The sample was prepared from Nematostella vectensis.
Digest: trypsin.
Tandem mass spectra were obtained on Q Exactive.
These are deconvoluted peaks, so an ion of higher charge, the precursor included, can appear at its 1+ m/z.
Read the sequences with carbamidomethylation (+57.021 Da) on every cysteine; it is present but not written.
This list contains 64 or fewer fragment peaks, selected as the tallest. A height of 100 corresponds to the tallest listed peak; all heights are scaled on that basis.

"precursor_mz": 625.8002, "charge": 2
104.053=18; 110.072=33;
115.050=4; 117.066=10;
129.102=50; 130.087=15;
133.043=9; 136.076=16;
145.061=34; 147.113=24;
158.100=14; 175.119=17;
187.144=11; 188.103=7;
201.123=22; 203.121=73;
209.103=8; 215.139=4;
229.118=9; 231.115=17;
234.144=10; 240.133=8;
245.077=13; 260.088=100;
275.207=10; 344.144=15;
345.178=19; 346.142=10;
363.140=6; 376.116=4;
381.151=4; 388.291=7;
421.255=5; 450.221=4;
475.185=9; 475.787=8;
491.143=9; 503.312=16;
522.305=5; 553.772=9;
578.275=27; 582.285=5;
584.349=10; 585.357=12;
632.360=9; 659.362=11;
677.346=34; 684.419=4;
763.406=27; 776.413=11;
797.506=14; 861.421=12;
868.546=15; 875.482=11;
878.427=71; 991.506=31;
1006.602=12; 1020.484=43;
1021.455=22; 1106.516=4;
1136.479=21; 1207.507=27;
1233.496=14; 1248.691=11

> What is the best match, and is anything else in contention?
SGDIDMEDLKK
P(correct): 99%
Close rivals: none

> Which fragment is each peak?
* 260.09 = b3
* 878.43 = y7
* 129.10 = y1-H2O
* 145.06 = b2
* 991.51 = y8
* 763.41 = y6
* 147.11 = y1
* 104.05 = immonium M
* 503.31 = y4
* 344.14 = DID internal
* 130.09 = y1-NH3
* 275.21 = y2
* 117.07 = a2
* 475.19 = DIDM internal
* 491.14 = DMED internal
* 632.36 = y5
* 553.77 = y9^2
* 388.29 = y3
* 582.29 = y10^2
* 376.12 = DME internal

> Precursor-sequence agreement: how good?
Calculation gives m/z 625.8003, hence an error of -0.1 ppm.

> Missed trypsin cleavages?
1; cleavage was missed after K10.